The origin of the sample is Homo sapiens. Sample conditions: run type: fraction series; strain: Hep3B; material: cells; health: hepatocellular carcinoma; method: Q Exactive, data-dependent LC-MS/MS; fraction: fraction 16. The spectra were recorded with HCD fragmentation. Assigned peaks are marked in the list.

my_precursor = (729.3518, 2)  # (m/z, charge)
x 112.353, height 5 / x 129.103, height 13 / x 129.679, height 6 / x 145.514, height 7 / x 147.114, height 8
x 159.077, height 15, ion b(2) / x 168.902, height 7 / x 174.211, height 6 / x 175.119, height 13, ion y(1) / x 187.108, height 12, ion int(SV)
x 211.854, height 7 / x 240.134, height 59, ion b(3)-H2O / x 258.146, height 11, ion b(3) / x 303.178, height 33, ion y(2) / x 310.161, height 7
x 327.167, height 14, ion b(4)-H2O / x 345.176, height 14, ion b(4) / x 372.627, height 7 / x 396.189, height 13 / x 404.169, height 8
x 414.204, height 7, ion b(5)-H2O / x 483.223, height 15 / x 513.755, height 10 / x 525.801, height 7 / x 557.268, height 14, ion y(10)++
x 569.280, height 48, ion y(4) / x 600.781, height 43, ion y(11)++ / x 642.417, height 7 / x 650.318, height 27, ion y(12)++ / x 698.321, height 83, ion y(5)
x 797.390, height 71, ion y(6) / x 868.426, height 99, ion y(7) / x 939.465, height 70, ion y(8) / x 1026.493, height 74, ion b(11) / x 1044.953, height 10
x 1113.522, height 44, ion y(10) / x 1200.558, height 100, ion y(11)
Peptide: ASVSSSAAVEHEQR - 0.99
Modified residues: none
Formula: C58H96N20O24
Calculated mass: 1456.6906 Da
Mass error: -1.1 ppm
Source protein: Interferon regulatory factor 2-binding protein 2 (IRF2BP2, Q7Z5L9)
Neutral mass: 1456.689 Da
Stretches of unproven order: A1-S2